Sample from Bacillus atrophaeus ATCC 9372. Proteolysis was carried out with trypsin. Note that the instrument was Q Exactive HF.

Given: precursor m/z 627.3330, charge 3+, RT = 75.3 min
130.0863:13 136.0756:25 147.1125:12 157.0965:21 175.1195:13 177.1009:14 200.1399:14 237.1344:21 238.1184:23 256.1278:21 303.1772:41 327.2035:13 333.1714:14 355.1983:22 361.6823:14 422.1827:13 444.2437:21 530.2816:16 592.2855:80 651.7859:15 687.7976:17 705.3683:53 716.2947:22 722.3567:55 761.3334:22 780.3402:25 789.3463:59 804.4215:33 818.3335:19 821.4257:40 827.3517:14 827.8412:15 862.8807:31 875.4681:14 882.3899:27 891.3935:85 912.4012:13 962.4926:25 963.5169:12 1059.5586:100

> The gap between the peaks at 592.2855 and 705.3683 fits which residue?
Gap of 113.0828 observed, consistent with residue mass 113.0841 for leucine or isoleucine (L/I).

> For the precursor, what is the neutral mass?
1878.977 Da, from (m/z − 1.00728) × 3.

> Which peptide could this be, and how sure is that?
VHISNNGVPSAVIGIC[Carbamidomethyl]SR [99%]

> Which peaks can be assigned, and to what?
- 157.0965: internal GV
- 175.1195: y1+
- 237.1344: b2+
- 238.1184: internal PSA-H2O
- 256.1278: internal PSA
- 333.1714: b6++
- 355.1983: internal VPSA
- 361.6823: b7++
- 422.1827: y3+
- 530.2816: y10++
- 592.2855: y5+
- 705.3683: y6+
- 722.3567: b7+
- 821.4257: b8+
- 875.4681: y8+
- 1059.5586: y10+